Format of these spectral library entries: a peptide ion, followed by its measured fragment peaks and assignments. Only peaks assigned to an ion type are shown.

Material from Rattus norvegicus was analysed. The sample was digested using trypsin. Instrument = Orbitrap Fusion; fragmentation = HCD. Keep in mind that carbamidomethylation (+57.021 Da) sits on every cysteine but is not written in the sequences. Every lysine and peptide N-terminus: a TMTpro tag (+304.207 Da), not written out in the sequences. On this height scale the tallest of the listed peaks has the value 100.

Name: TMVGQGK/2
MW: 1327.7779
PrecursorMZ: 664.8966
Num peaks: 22
305.214 39 intact tag
378.267 20 a1
406.262 94 b1
451.320 30 y1
508.342 76 y2
509.308 16 a2
519.292 26 b2-H2O
537.303 100 b2
608.376 22 a3
618.389 6 y3-H2O
619.374 5 y3-NH3
636.372 54 b3
636.399 8 y3
675.380 5 b4-H2O
676.395 5 y4-NH3
693.392 18 b4
693.422 70 y4
792.490 22 y5
793.456 10 a5
821.452 30 b5
878.471 10 b6
923.531 18 y6
How sure: 0.99

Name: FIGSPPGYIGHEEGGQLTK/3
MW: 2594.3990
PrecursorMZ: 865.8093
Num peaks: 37
136.076 12 Y immonium
167.093 13 internal GH-CO
195.088 22 internal GH
249.098 8 internal HE-H2O
252.135 11 internal PPG
267.109 9 internal HE
305.214 43 intact tag
308.171 6 internal IGH
318.145 6 internal PGY
324.130 15 internal GHE
415.198 15 internal PPGY
424.288 31 a1
451.320 66 y1
452.283 77 b1
453.173 7 internal GHEE
528.282 9 internal PPGYI
537.372 8 a2
552.368 50 y2
565.367 36 b2
622.389 26 b3
665.452 20 y3
681.425 24 a4
691.411 33 b4-H2O
709.421 100 b4
780.411 6 b12^2
788.463 5 b5-H2O
850.532 8 y5
907.554 20 y6
944.000 5 y15^2
960.548 13 b7
1018.581 6 y7-H2O
1036.595 13 y7
1095.616 9 a8
1123.609 16 b8
1165.635 9 y8
1236.693 7 b9
1293.713 10 b10
How sure: 0.99

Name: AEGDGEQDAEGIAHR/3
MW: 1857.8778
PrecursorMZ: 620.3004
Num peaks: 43
158.092 12 y1-NH3
159.076 13 internal EG-CO
169.061 7 internal EG-H2O
173.056 14 internal GD
175.119 85 y1
181.108 5 internal AH-CO
187.071 43 internal EG
201.087 8 internal AE
209.103 19 internal AH
230.077 6 internal GDG
240.098 12 internal EQ-H2O
244.093 23 internal QD
258.108 8 internal EQ
284.088 12 internal EGD-H2O
295.151 13 y2-NH3
297.119 8 internal GEQ-H2O
302.098 6 internal EGD
305.214 12 intact tag
312.178 24 y2
315.130 6 internal GEQ
348.256 18 a1
366.188 12 y3-NH3
376.251 91 b1
383.215 61 y3
477.299 8 a2
496.299 12 y4
505.294 66 b2
536.293 6 y5-NH3
544.305 8 b3-H2O
553.320 100 y5
562.315 30 b3
659.332 7 b4-H2O
664.353 11 y6-H2O
677.342 84 b4
682.363 42 y6
734.364 64 b5
753.400 52 y7
835.412 13 a6
845.396 7 b6-H2O
863.406 44 b6
868.427 35 y8
979.458 10 y9-NH3
996.486 8 y9
How sure: 0.99

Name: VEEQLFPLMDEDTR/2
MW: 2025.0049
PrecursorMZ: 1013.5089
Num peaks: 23
120.081 10 F immonium
158.092 7 y1-NH3
175.119 20 y1
183.149 4 internal PL-CO
211.144 8 internal PL
259.140 9 y2-NH3
276.166 100 y2
305.214 20 intact tag
376.287 16 a1
387.150 8 internal EEQ
391.194 4 y3
404.282 29 b1
457.211 5 internal PLMD
520.235 15 y4
533.325 11 b2
586.252 5 internal PLMDE
662.368 12 b3
790.426 28 b4
903.509 14 b5
976.436 17 y8
1050.578 13 b6
1236.590 6 y10
1493.686 7 y12
How sure: 0.99

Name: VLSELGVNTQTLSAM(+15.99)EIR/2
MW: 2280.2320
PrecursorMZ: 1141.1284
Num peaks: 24
175.119 13 y1
288.203 23 y2
305.214 35 intact tag
376.288 50 a1
404.283 100 b1
517.367 38 b2
604.399 18 b3
658.349 5 y6-CH4SO
705.447 16 a4
715.432 5 b4-H2O
733.442 27 b4
846.524 11 b5
872.484 10 y8-CH4SO
903.547 17 b6
1000.542 6 y9-CH4SO
1002.612 12 b7
1109.124 6 prec-CH4SO^2
1116.653 6 b8
1215.631 13 y11-CH4SO
1371.724 24 y13-CH4SO
1484.804 12 y14-CH4SO
1700.882 7 y16-CH4SO
1701.879 10 y16-CH4SO+i
1813.962 14 y17-CH4SO
How sure: 0.99

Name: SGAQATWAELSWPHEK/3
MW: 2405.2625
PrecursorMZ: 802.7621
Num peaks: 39
159.092 100 W immonium
201.087 7 internal AE
207.124 6 internal PH-CO
230.129 3 internal WA-CO
235.119 41 internal PH
249.098 4 internal HE-H2O
258.124 7 internal WA
267.109 7 internal HE
288.134 5 internal TW
305.214 9 intact tag
359.171 3 internal ATW
359.214 29 y3^2
364.161 5 internal PHE
387.166 7 internal WAE
392.246 7 b1
407.741 11 y4^2
449.268 8 b2
451.320 48 y1
492.310 4 a3
520.305 21 b3
562.352 12 y2-H2O
580.363 58 y2
620.369 3 a4
648.364 32 b4
691.405 3 a5
717.422 28 y3
719.401 34 b5
792.453 3 a6
796.465 3 y4-H2O
814.474 57 y4
820.448 48 b6
978.534 4 a7
988.518 5 b7-H2O
1006.528 8 b7
1077.565 9 b8
1087.586 5 y6
1206.608 11 b9
1319.693 3 b10
1388.714 6 b11-H2O
How sure: 0.99